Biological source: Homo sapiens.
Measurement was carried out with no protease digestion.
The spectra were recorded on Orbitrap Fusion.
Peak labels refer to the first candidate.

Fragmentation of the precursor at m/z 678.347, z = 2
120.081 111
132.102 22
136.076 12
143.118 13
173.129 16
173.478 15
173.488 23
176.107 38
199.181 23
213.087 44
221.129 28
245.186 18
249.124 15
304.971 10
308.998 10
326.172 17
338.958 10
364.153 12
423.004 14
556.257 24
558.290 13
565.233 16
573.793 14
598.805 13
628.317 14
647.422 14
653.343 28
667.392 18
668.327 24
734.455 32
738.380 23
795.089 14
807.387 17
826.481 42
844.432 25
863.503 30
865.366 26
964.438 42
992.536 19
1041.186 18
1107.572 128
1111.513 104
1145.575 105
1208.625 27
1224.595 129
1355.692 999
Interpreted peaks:
| m/z | ion |
|---|---|
| 120.081 | imm(F) |
| 132.102 | y1 |
| 221.129 | a2 |
| 245.186 | y2 |
| 249.124 | b2 |
| 364.153 | b3 |
| 556.257 | b9^2 |
| 647.422 | y5 |
| 734.455 | y6 |
| 863.503 | y7 |
| 865.366 | b7 |
| 964.438 | b8 |
| 992.536 | y8 |
| 1107.572 | y9 |
| 1111.513 | b9 |
| 1208.625 | y10 |
| 1224.595 | b10 |
| 1355.692 | parent |
Proposed peptide: FTDEESRVFLL (99%)
Mods: none
Calculated monoisotopic mass: 1354.6769 Da
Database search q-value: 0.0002
Observed mass: 1354.679 Da